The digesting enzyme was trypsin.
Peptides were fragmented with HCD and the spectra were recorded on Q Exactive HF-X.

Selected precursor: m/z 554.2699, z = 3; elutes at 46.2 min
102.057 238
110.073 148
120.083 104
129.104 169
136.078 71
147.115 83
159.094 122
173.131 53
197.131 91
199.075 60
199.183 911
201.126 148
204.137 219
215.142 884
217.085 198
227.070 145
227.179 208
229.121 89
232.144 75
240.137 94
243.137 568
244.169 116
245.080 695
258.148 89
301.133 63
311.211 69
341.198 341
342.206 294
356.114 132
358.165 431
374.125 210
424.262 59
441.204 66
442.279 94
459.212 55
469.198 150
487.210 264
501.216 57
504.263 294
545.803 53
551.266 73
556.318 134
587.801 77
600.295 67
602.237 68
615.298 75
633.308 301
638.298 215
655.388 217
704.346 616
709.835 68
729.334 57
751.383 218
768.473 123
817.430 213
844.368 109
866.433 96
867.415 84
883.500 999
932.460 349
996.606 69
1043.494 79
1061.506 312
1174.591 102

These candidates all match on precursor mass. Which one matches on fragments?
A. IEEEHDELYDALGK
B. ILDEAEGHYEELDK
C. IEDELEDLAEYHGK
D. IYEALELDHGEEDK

Final answer: C, IEDELEDLAEYHGK.

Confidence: secure
Marked peaks:
147.115,y1
204.137,y2
341.198,y3
504.263,y4
633.308,y5
704.346,y6
817.430,y7
932.460,y8
1061.506,y9
1174.591,y10
587.801,y10^2
709.835,y12^2
243.137,b2
358.165,b3
487.210,b4
600.295,b5
729.334,b6
844.368,b7
129.104,y1-H2O
615.298,y5-H2O
1043.494,y9-H2O
469.198,b4-H2O
215.142,a2
459.212,a4
201.126,internal DL-CO
217.085,internal ED-CO
227.070,internal ED-H2O
229.121,internal DL
245.080,internal ED
301.133,internal YH
356.114,internal EDE-H2O
374.125,internal EDE
501.216,internal AEYH
102.057,imm(E)
110.073,imm(H)
136.078,imm(Y)
Probably co-isolated: VGTVLSFGDGR (2+, m/z 554.30): y2 232.144, b3 258.148, y5 551.266, y6 638.298, y7 751.383